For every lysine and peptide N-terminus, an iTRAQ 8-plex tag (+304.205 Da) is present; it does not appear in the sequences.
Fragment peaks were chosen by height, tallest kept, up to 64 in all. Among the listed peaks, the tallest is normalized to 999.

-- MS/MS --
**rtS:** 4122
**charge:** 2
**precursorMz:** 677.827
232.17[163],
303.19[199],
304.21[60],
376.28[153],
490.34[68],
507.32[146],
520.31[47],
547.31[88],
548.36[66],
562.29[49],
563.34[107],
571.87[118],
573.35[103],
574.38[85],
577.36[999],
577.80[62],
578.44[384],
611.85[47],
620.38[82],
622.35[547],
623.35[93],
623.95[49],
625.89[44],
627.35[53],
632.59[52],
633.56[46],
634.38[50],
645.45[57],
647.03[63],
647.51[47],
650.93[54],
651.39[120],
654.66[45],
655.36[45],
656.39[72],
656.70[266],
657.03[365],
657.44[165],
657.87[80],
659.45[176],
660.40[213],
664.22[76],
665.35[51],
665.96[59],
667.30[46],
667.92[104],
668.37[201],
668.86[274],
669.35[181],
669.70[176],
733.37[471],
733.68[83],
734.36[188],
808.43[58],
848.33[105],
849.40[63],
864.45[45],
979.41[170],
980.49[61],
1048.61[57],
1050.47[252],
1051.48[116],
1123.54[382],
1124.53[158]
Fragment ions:
  232.17 y2 +GR
  547.31 y5 +SLD
  733.37 y7 +GE
  848.33 y8 +N[Deamidated]
  979.41 y9 +M
  376.28 b1 +A
  507.32 b2 +M
  622.35 b3 +N[Deamidated]
  808.43 b5 +GE
  1123.54 b8 +SLD
  651.39 a4
  668.86 prec-H2O(2+)
  623.35 b3+i
  849.40 y8+i
  1124.53 b8+i
ID: AMN[Deamidated]GESLDGR (98%)
Cleavages seen: 5 of 9
Species: Rattus norvegicus
Observed mass: 1353.639 Da
Order not shown by the fragments: G4-E5, S6-D8, G9-R10

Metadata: Organism(s): Rattus norvegicus. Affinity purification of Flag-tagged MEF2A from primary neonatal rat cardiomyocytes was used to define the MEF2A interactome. Conditions of this sample: strain: Sprague Dawley; material: primary neonatal cardiomyocytes; treatment: anti-Flag immunoprecipitation; medium: DMEM/F12 with 10% fetal bovine serum; mixed conditions: 3 Flag-MEF2A transfected and 3 non-transfected control IPs. The enzyme used for digestion was trypsin. Spectra from Orbitrap Fusion, fragmentation method CID. Expect fragment mass errors of up to 0.5 m/z.